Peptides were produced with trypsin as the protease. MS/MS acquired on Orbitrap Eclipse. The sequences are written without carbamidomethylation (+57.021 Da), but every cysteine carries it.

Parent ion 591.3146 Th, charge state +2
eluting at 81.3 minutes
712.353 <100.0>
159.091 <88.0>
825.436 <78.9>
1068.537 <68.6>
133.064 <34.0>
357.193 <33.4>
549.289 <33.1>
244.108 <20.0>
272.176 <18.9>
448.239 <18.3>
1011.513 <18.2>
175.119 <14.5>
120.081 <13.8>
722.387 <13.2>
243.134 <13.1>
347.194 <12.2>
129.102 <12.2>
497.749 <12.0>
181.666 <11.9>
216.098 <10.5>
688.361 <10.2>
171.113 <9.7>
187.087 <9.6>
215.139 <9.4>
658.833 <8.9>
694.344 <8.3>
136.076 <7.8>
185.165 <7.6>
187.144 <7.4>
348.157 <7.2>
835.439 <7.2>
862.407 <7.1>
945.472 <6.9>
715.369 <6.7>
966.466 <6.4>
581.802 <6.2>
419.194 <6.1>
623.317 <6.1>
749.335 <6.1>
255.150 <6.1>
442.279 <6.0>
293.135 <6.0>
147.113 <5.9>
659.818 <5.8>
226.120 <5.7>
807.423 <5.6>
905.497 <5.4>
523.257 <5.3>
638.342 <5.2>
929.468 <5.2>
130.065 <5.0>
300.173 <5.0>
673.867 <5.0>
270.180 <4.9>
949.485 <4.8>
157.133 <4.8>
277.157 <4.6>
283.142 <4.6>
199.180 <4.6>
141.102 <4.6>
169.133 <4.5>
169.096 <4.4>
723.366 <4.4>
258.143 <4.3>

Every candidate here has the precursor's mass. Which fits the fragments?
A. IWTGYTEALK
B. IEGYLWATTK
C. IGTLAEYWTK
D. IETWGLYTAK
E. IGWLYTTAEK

E fits best. Matched b and y ions stand at 3 for A, 3 for B, 4 for C, 3 for D and 11 for E.

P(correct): 99%
Fragment ions: 147.113 y1, 347.194 y3, 448.239 y4, 549.289 y5, 712.353 y6, 825.436 y7, 1011.513 y8, 1068.537 y9, 171.113 b2, 357.193 b3, 835.439 b7, 129.102 y1-H2O, 258.143 y2-H2O, 694.344 y6-H2O, 807.423 y7-H2O, 497.749 y8-NH3++, 244.108 internal-GW, 272.176 internal-WL-CO, 277.157 internal-LY, 300.173 internal-WL, 136.076 immonium Y, 159.091 immonium W